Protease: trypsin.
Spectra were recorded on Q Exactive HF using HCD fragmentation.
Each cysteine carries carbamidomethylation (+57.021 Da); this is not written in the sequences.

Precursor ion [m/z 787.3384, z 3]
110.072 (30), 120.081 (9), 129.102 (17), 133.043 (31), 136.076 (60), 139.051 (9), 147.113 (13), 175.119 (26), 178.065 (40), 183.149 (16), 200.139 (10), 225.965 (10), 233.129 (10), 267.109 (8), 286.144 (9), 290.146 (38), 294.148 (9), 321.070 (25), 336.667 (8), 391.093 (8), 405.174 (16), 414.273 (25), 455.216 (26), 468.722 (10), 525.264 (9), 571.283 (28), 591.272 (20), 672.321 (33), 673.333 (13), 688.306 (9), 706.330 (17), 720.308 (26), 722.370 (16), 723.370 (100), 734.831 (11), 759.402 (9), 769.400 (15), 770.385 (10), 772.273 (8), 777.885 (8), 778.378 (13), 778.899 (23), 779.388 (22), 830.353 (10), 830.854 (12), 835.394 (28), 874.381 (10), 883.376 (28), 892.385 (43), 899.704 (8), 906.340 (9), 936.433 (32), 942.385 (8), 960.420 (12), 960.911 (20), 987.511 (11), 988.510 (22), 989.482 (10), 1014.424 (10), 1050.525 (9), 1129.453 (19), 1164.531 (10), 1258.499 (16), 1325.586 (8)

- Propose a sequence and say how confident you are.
  EHPDVQGEPIEDMYESVN[Deamidated]DR
Confidence: 0.99
Alternative assignments: none

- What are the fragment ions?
  y1 (175.119), y2 (290.146), y3 (405.174), y5 (591.272), y6 (720.308), y7 (883.376), y8 (1014.424), y9 (1129.453), y10 (1258.499), y12²⁺ (734.831), b2 (267.109), b8 (892.385), b6-H2O (688.306), b8-H2O (874.381), int(PIED) (455.216), H immonium (110.072), Y immonium (136.076)

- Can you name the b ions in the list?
  b2 and b8.

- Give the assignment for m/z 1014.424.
  You are looking at y8 at m/z 1014.424, which corresponds to the last 8 residues (MYESVNDR), charge 1+.

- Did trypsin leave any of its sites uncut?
  No site was missed.

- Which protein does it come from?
  L-type lectin-like domain-containing protein (F2P81_016138, A0A2U9CFY4), residues 312 to 331; the same sequence is also encoded elsewhere (other genes: 1).